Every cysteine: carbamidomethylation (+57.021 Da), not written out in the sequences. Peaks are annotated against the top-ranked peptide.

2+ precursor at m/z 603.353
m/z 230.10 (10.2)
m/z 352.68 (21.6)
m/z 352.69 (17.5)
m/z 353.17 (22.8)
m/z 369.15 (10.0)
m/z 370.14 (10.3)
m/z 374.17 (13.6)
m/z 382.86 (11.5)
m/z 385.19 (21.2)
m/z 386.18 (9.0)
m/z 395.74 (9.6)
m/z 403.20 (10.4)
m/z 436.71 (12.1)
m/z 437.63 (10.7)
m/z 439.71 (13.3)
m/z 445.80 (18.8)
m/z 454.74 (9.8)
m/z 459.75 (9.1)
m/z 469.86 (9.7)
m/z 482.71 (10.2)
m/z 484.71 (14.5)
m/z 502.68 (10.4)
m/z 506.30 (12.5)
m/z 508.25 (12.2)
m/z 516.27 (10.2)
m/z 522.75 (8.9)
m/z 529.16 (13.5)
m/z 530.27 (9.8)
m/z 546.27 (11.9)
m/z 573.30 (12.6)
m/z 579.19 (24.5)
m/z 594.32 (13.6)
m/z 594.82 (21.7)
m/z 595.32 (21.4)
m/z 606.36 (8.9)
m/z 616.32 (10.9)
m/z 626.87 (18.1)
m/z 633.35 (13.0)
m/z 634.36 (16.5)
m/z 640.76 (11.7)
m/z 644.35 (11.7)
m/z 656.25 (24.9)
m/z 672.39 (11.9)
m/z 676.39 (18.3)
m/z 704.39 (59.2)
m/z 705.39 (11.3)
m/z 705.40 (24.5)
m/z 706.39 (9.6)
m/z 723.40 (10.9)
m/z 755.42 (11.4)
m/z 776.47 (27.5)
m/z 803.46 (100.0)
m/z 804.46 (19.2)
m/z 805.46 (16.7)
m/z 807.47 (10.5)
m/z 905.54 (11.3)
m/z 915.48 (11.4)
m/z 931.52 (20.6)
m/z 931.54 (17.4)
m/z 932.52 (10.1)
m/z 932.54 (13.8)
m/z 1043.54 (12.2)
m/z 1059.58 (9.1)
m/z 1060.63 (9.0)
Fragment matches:
y3 +QQK 403.20
y5 +AV 573.30
y6 +V 672.39
b5 633.35
b6 +A 704.39
b7 +V 803.46
b8 +Q 931.52
b9 +Q 1059.58
y3-H2O 385.19
b4-H2O 516.27
b5-NH3 616.32
a4 506.30
precursor-H2O^2+ 594.32
b6 13C 705.39
b7 13C 804.46
Peptide: RIYTVAVQQK
Confidence: firm, 99%
Mods: none
Formula: C54H92N16O15
Calculated mass: 1204.6928 Da
Matched intensity: 33%
Bond coverage: 6 of 9
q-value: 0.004
Protein match: Cytochrome f, chloroplastic (petA, Q8GZR2)
Location: 400-409
Observed mass: 1204.691 Da
Order taken from the database: R1-T4

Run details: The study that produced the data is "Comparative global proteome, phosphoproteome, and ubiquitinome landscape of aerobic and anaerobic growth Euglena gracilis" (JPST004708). Origin (species): Euglena gracilis. Experimental condition: strain: NIES-48; material: cells; treatment: anaerobic (sealed, dark, no shaking, 2 days); medium: nitrogen-free modified Cramer-Myers medium pH 3.5; extract: K-epsilon-GG ubiquitin remnant peptide enrichment; method: timsTOF HT, 60 min gradient, DDA. Proteolytic enzyme: trypsin. Fragment m/z values are accurate only to about 0.5.